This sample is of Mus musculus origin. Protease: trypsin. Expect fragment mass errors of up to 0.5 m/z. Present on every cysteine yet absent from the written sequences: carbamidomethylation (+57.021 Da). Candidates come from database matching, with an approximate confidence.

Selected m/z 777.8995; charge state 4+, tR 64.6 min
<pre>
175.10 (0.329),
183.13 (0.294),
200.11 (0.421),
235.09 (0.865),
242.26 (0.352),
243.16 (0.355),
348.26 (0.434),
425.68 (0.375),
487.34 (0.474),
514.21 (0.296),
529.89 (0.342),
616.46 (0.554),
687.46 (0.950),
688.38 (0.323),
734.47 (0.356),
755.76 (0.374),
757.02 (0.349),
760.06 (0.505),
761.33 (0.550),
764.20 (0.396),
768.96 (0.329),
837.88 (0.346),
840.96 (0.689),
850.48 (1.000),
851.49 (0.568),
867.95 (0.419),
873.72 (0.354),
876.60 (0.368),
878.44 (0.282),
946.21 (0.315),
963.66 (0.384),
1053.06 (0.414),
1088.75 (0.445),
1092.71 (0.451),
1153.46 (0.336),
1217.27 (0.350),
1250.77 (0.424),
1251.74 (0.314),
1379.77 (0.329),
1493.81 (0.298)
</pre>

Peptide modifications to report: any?
Yes, it carries oxidation on M2.

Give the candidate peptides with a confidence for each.
1. SM(+15.99)LEAQQEALEELKLESAELYAEAIKR: near certain, 99%

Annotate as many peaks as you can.
* 175.10 = y1
* 487.34 = y4
* 616.46 = y5
* 687.46 = y6
* 850.48 = y7
* 963.66 = y8
* 1092.71 = y9
* 1250.77 = y11
* 1379.77 = y12
* 867.95 = y15 2+
* 1053.06 = y18 2+
* 1088.75 = y19 2+
* 1153.46 = y20 2+
* 1217.27 = y21 2+
* 878.44 = y23 3+
* 235.09 = b2
* 348.26 = b3
* 688.38 = y6 isotope
* 851.49 = y7 isotope
* 1251.74 = y11 isotope

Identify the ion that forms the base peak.
Ion: y7. m/z: 850.48. Corresponds to the last 7 residues (YAEAIKR), charge 1+.

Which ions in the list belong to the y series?
y1, y4, y5, y6, y7, y8, y9, y11, y12, y15, y18, y19, y20, y21 and y23.